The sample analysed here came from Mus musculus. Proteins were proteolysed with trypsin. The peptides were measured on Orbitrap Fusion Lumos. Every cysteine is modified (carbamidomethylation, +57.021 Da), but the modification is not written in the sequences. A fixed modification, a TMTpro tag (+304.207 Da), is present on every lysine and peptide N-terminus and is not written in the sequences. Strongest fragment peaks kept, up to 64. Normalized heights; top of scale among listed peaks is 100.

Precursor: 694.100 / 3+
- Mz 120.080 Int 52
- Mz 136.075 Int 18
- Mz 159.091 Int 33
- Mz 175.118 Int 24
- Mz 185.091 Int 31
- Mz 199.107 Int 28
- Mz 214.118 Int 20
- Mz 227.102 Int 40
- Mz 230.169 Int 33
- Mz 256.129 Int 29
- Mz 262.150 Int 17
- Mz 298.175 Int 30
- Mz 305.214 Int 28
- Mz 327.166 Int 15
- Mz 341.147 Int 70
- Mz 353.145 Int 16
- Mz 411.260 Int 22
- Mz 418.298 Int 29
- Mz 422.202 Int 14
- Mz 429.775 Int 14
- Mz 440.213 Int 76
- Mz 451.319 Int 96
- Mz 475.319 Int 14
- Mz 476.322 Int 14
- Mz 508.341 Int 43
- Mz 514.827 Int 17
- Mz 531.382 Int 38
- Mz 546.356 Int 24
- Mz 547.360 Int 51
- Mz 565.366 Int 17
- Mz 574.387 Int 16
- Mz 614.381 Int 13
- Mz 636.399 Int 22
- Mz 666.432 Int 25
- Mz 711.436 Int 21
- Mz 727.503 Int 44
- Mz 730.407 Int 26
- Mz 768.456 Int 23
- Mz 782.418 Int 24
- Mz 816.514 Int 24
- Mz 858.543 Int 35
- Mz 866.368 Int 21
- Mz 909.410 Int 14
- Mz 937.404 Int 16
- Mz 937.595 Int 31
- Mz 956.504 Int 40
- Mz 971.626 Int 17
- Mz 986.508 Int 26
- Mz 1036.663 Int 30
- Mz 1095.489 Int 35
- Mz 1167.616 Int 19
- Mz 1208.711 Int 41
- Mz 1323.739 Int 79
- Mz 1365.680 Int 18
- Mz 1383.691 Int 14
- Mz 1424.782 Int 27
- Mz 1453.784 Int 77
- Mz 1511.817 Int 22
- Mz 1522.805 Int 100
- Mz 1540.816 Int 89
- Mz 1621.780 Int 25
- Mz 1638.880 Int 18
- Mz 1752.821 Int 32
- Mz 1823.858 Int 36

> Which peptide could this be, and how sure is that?
* LIPVMLGGVFIQGK 0.99

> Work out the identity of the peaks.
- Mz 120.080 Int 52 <imm(F)>
- Mz 136.075 Int 18 <n/a>
- Mz 159.091 Int 33 <n/a>
- Mz 175.118 Int 24 <n/a>
- Mz 185.091 Int 31 <n/a>
- Mz 199.107 Int 28 <n/a>
- Mz 214.118 Int 20 <n/a>
- Mz 227.102 Int 40 <n/a>
- Mz 230.169 Int 33 <n/a>
- Mz 256.129 Int 29 <n/a>
- Mz 262.150 Int 17 <n/a>
- Mz 298.175 Int 30 <n/a>
- Mz 305.214 Int 28 <tag ion>
- Mz 327.166 Int 15 <n/a>
- Mz 341.147 Int 70 <n/a>
- Mz 353.145 Int 16 <n/a>
- Mz 411.260 Int 22 <n/a>
- Mz 418.298 Int 29 <b1>
- Mz 422.202 Int 14 <n/a>
- Mz 429.775 Int 14 <n/a>
- Mz 440.213 Int 76 <n/a>
- Mz 451.319 Int 96 <y1>
- Mz 475.319 Int 14 <n/a>
- Mz 476.322 Int 14 <n/a>
- Mz 508.341 Int 43 <y2>
- Mz 514.827 Int 17 <n/a>
- Mz 531.382 Int 38 <b2>
- Mz 546.356 Int 24 <n/a>
- Mz 547.360 Int 51 <n/a>
- Mz 565.366 Int 17 <n/a>
- Mz 574.387 Int 16 <n/a>
- Mz 614.381 Int 13 <n/a>
- Mz 636.399 Int 22 <y3>
- Mz 666.432 Int 25 <n/a>
- Mz 711.436 Int 21 <n/a>
- Mz 727.503 Int 44 <b4>
- Mz 730.407 Int 26 <n/a>
- Mz 768.456 Int 23 <n/a>
- Mz 782.418 Int 24 <n/a>
- Mz 816.514 Int 24 <n/a>
- Mz 858.543 Int 35 <b5>
- Mz 866.368 Int 21 <n/a>
- Mz 909.410 Int 14 <n/a>
- Mz 937.404 Int 16 <n/a>
- Mz 937.595 Int 31 <n/a>
- Mz 956.504 Int 40 <n/a>
- Mz 971.626 Int 17 <b6>
- Mz 986.508 Int 26 <n/a>
- Mz 1036.663 Int 30 <n/a>
- Mz 1095.489 Int 35 <n/a>
- Mz 1167.616 Int 19 <n/a>
- Mz 1208.711 Int 41 <n/a>
- Mz 1323.739 Int 79 <n/a>
- Mz 1365.680 Int 18 <n/a>
- Mz 1383.691 Int 14 <n/a>
- Mz 1424.782 Int 27 <n/a>
- Mz 1453.784 Int 77 <n/a>
- Mz 1511.817 Int 22 <n/a>
- Mz 1522.805 Int 100 <n/a>
- Mz 1540.816 Int 89 <n/a>
- Mz 1621.780 Int 25 <n/a>
- Mz 1638.880 Int 18 <n/a>
- Mz 1752.821 Int 32 <n/a>
- Mz 1823.858 Int 36 <n/a>

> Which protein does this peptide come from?
Adenosine 3'-phospho 5'-phosphosulfate transporter 2 (Slc35b3, Q922Q5), residues 148 to 161.

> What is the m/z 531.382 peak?
The ion b2 accounts for m/z 531.382: the first 2 residues (LI), charge 1+.

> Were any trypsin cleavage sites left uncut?
No.

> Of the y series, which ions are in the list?
y1, y2 and y3.